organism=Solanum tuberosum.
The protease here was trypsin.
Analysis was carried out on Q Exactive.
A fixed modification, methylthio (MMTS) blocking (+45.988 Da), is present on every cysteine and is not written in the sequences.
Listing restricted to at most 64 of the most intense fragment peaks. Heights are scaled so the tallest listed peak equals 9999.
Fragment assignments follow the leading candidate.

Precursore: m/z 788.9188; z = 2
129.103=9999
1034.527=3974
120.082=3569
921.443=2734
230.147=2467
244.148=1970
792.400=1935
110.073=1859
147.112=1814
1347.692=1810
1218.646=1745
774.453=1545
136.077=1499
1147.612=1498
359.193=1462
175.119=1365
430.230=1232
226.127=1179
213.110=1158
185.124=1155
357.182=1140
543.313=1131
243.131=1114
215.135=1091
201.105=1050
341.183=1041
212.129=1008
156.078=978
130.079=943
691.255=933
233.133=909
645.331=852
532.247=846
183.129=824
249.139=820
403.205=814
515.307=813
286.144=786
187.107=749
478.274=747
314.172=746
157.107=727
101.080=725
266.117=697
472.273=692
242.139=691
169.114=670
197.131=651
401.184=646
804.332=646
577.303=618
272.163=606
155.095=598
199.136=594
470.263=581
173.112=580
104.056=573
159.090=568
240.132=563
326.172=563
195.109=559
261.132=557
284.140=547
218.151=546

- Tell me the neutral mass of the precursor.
  Evaluating 2 × (m/z − 1.00728) gives 1575.823 Da.

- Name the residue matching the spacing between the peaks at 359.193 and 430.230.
  Gap of 71.037 observed, consistent with residue mass 71.037 for alanine (A).

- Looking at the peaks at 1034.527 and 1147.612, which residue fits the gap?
  gap=113.085; residue=leucine or isoleucine (L/I); residue mass=113.084

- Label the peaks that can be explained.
  imm. F 120.082
y1-H2O 157.107
y1 175.119
EAI internal 314.172
b3-H2O 341.183
b3 359.193
y3 403.205
b4 430.230
y4 532.247
b5 543.313
y5 645.331
y6 792.400
y7 921.443
y8 1034.527
y9 1147.612
y10 1218.646
y11 1347.692

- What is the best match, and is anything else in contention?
    TKEAIIEFIENNR (99%)

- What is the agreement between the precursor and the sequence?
  The error is -1.7 ppm, given a calculated m/z of 788.9201.

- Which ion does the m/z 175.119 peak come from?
  m/z: 175.119 | Ion: y1 | Description: the last residue (R), charge 1+